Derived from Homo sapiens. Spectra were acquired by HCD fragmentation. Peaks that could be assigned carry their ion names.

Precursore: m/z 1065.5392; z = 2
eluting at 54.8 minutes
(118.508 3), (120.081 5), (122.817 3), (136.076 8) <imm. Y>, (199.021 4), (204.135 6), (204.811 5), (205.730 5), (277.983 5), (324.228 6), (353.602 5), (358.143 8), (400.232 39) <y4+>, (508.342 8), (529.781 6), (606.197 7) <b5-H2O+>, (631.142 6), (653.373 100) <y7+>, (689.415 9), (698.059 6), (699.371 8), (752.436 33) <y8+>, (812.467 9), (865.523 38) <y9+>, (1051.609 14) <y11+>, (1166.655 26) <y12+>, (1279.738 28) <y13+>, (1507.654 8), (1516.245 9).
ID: SEEYDQVLDSVLVGPVPAGR (0.90)
PTMs: none
Molecular formula: C93H148N24O33
Explained intensity: 70%
Bond coverage: 7 of 19
Protein's organism: Homo sapiens
Precursor neutral mass: 2129.064 Da